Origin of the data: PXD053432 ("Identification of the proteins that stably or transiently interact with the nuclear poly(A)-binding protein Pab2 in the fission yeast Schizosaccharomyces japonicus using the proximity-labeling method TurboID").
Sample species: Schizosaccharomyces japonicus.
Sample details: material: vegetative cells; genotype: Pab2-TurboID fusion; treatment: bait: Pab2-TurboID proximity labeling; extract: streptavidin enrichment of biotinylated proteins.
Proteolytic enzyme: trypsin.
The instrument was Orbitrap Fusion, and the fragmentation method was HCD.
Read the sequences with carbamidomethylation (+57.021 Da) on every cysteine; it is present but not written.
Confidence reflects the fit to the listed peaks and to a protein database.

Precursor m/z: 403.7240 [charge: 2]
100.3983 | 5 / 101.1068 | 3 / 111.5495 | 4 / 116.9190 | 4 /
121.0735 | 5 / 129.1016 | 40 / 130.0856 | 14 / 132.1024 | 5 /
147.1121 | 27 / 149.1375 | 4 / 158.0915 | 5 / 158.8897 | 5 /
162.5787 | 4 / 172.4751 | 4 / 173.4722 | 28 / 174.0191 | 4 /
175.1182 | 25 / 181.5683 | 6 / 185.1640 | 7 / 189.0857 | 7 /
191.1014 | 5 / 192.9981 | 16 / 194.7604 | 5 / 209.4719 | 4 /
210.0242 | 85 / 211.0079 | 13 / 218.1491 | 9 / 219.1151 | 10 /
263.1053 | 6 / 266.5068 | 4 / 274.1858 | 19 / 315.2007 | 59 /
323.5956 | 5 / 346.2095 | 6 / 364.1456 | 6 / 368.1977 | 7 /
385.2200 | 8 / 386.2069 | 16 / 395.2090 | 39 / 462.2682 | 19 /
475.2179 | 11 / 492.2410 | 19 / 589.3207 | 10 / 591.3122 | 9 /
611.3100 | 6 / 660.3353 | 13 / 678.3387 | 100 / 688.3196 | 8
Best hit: KSEFPAK (0.99)
PTMs: none | Chemical formula: C37H59N9O11 | Monoisotopic mass: 805.4334 Da | Matched intensity: 51% | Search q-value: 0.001 | Protein match: Acetyl-CoA/biotin carboxylase (cut6, B6K3W9) | Location: 901-907 | Protein's organism: Schizosaccharomyces japonicus | Order not shown by the fragments: none
Peak assignments: 147.1121 -> y(1), 218.1491 -> y(2), 315.2007 -> y(3), 462.2682 -> y(4), 591.3122 -> y(5), 678.3387 -> y(6), 492.2410 -> b(4), 660.3353 -> b(6), 129.1016 -> y(1)-H2O, 130.0856 -> y(1)-NH3, 475.2179 -> b(4)-NH3, 101.1068 -> a(1), 395.2090 -> prec-NH3++, 364.1456 -> int SEF